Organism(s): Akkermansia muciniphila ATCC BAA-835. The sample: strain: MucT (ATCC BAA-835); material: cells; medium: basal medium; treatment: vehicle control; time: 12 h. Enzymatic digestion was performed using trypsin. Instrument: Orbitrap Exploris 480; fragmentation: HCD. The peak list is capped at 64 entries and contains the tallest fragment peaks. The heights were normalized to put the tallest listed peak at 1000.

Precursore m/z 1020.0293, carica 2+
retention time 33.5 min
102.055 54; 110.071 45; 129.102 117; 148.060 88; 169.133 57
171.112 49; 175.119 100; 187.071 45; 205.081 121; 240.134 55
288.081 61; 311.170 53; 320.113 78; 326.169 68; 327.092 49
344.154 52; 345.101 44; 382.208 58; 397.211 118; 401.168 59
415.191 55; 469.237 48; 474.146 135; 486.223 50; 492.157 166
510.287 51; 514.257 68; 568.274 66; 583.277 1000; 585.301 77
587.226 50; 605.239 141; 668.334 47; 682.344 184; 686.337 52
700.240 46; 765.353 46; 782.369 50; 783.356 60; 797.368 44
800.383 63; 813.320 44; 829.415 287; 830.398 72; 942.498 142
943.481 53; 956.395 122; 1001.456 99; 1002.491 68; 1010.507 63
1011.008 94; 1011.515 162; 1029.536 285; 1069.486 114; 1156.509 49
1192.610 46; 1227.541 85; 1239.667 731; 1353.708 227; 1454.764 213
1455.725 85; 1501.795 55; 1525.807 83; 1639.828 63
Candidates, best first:
1. AVASANATNPISIFVPC[+71.0371]HR | 70%
Measured neutral mass: 2038.044 Da
Marked peaks: imm(H) (110.071); b2 (171.112); y1 (175.119); b4-18 (311.170); internal ASAN (344.154); b5-18 (382.208); y3 (486.223); b6 (514.257); b7-17 (568.274); y4 (583.277); b7 (585.301); b8-18 (668.334); y5 (682.344); b8 (686.337); b9-18 (782.369); b9-17 (783.356); b9 (800.383); y6 (829.415); y7 (942.498); b11 (1010.507); prec-18(2+) (1011.008); prec-17(2+) (1011.515); y8 (1029.536); b13-18 (1192.610); y10 (1239.667); y11 (1353.708); y12 (1454.764); y13 (1525.807); y14 (1639.828)